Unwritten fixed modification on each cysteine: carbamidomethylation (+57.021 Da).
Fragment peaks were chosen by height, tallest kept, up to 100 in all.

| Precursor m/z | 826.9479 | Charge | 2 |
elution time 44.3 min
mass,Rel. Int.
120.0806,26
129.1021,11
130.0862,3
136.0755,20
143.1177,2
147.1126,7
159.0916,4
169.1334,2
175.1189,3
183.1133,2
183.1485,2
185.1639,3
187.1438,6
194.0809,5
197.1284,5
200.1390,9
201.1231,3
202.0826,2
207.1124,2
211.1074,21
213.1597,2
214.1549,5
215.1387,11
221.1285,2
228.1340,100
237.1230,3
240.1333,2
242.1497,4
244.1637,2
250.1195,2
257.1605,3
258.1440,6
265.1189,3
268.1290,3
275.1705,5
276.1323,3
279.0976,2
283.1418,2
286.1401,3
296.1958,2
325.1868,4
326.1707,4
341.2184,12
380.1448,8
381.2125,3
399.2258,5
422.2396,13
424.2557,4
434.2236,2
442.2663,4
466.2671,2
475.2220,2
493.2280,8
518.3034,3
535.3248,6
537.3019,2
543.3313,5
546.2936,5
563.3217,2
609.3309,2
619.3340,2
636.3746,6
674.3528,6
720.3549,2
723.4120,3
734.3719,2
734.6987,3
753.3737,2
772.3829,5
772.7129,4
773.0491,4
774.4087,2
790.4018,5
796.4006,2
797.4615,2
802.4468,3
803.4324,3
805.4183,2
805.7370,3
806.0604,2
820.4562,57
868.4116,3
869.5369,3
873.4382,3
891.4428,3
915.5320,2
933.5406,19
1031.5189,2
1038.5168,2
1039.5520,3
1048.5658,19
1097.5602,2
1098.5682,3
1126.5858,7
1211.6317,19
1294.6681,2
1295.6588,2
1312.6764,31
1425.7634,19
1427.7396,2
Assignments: y1 at 147.1126, y2 at 275.1705, y3 at 422.2396, y4 at 535.3248, y5 at 636.3746, y7 at 820.4562, y8 at 933.5406, y9 at 1048.5658, y10 at 1211.6317, y11 at 1312.6764, y12 at 1425.7634, b2 at 228.1340, b3 at 341.2184, b4 at 442.2663, b6 at 720.3549, y1-H2O at 129.1021, y1-NH3 at 130.0862, y2-H2O at 257.1605, y2-NH3 at 258.1440, y7-H2O at 802.4468, y7-NH3 at 803.4324, y8-H2O at 915.5320, y11-H2O at 1294.6681, y11-NH3 at 1295.6588, b2-NH3 at 211.1074, b4-H2O at 424.2557, a2 at 200.1390, internal IT-CO at 187.1438, internal IT-H2O at 197.1284, internal QI-CO at 214.1549, internal IT at 215.1387, internal TY-CO at 237.1230, internal QI at 242.1497, internal TY at 265.1189, internal PST-H2O at 268.1290, internal FQ at 276.1323, internal YD at 279.0976, internal PST at 286.1401, internal DLP at 326.1707, internal TYD at 380.1448, internal LPST at 399.2258, internal ITYD at 493.2280, internal PSTLF at 546.2936, internal PSTLFQ at 674.3528, imm. F at 120.0806, imm. Y at 136.0755
Leading candidate: VQITYDLPSTLFQK (confidence 99%)
Molecular formula: C77H121N17O23; Calculated mass: 1651.8821 Da; Intensity explained: 78%; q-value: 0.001; Order taken from the database: V1-Q2, P8-S9

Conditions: Enzymatic digestion was performed using trypsin. Fragmentation was carried out by HCD, with Q Exactive HF as the instrument.